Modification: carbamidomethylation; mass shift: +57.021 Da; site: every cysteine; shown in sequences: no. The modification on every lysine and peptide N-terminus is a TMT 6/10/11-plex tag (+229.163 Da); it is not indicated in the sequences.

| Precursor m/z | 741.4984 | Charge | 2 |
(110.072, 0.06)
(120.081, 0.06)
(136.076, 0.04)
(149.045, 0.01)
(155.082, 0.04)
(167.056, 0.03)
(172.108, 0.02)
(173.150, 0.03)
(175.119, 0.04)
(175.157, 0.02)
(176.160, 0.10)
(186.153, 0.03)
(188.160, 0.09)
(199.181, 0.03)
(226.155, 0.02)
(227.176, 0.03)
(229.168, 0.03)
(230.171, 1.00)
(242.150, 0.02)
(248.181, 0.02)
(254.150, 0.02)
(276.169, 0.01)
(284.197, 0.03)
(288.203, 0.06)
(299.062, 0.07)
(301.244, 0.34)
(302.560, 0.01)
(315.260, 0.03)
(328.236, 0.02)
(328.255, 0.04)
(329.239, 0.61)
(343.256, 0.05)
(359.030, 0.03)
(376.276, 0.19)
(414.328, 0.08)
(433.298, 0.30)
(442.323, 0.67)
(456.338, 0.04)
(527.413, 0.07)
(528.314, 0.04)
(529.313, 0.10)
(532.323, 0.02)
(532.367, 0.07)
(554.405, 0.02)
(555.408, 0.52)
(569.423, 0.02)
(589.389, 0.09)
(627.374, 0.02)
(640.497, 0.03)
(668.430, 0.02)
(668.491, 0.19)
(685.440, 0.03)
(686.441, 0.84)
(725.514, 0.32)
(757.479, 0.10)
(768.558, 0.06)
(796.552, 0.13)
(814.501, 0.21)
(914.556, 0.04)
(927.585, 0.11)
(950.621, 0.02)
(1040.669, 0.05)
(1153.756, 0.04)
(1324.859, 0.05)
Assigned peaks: [(155.082, "internal-PG"), (199.181, "internal-LL-CO"), (227.176, "internal-LL"), (230.171, "intact tag"), (242.150, "internal-LGA"), (254.150, "internal-PGV"), (284.197, "internal-LLG"), (301.244, "a1+"), (329.239, "b1+"), (376.276, "y1+"), (414.328, "a2+"), (433.298, "y2+"), (442.323, "b2+"), (527.413, "a3+"), (532.367, "y3+"), (555.408, "b3+"), (589.389, "y4+"), (640.497, "a4+"), (668.491, "b4+"), (686.441, "y5+"), (725.514, "b5+"), (757.479, "y6+"), (768.558, "a6+"), (796.552, "b6+"), (814.501, "y7+"), (927.585, "y8+"), (950.621, "b8+"), (1040.669, "y9+"), (1153.756, "y10+")]
Candidates:
* VLLLGAPGVGK: 0.99
Modifications: only the fixed ones
Molecular formula: C64[13C]8H126N14[15N]2O16
Mass error: +5.1 ppm
From protein: GTP-binding protein RAD (Rrad, O88667)
Location: 94-104
Protein's organism: Mus musculus
Measured neutral mass: 1480.982 Da
Residues whose order the peaks leave open: none

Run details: Material from Mus musculus was analysed. Conditions of this sample: material: skeletal muscle. Protein cleavage by trypsin. Which instrument? Q Exactive HF.